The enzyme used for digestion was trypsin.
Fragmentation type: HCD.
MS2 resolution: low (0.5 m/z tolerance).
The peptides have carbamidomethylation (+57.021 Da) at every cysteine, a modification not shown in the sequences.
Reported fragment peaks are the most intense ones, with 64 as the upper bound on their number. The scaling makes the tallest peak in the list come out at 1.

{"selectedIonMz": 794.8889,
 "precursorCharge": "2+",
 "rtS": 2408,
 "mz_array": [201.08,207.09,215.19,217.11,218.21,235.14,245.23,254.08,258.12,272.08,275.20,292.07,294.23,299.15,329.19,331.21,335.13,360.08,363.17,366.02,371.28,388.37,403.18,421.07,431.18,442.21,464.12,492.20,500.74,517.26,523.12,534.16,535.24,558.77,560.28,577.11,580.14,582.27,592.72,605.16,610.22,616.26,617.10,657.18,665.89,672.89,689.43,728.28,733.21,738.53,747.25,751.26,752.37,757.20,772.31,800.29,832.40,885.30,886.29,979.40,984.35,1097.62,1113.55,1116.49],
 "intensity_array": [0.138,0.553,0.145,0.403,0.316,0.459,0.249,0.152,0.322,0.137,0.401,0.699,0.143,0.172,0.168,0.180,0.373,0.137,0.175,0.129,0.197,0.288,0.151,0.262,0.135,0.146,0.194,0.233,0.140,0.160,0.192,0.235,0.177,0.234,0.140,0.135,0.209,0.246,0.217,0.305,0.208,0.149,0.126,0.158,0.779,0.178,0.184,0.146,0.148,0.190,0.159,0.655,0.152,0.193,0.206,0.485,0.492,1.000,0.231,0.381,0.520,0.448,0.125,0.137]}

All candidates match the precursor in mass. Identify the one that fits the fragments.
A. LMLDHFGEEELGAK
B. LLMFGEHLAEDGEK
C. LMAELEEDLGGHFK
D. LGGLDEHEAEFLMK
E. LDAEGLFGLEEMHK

Answer: A, LMLDHFGEEELGAK.

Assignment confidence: 99%
Interpreted peaks:
201.08 y2-NH3+
217.11 a2+
245.23 b2+
275.20 y3+
371.28 y4-NH3+
388.37 y4+
517.26 y5+
558.77 y10++
582.27 a5+
610.22 b5+
672.89 y12++
738.53 y13++
832.40 y8+
979.40 y9+
1116.49 y10+